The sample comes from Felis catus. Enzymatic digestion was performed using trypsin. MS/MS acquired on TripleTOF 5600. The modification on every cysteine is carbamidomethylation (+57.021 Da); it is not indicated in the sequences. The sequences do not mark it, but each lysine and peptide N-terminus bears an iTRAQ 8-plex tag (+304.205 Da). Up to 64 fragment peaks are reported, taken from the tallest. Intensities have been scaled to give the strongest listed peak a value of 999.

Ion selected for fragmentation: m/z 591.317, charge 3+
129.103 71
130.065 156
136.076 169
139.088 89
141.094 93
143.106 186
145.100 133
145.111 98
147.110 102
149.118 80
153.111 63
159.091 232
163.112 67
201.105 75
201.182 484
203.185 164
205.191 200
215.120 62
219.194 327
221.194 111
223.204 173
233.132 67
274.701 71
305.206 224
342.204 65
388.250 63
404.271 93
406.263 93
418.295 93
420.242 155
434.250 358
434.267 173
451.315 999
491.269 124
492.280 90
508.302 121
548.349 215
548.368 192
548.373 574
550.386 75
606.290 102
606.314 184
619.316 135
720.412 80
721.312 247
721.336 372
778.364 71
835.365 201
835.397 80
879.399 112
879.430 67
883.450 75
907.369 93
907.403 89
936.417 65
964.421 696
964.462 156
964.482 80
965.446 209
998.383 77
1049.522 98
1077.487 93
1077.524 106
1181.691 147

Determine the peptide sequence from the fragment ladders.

The neutral mass of the precursor (m/z 591.317, 3+) is 1770.929 Da.

The b series goes from the N-terminus, and its starting value is a proton (1.007):
b1 434.250: +433.243 = E with the terminal +304.21
b2 491.269: +57.019 = G
b3 606.314: +115.045 = D
b4 721.336: +115.022 = D
b5 907.403: +186.067 = W
b6 964.421: +57.018 = G
b7 1077.524: +113.103 = L/I
Subtract the last b ion from the whole peptide (MH+, less water): 676.40 = an open gap

Putting the steps together: EGDDWGL<676.40>. This is not a full sequence. Leu and Ile weigh the same, so both are written L.

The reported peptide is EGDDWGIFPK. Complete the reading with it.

676.40: FPK[iTRAQ8plex], 676.422 by calculation
Whole peptide: calculated 1770.940 Da, measured 1770.929.

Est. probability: 99%
Annotation:
  451.32 y(1)
  548.37 y(2)
  434.25 b(1)
  491.27 b(2)
  606.31 b(3)
  721.34 b(4)
  907.40 b(5)
  964.42 b(6)
  1077.52 b(7)
  406.26 a(1)
  159.09 immonium W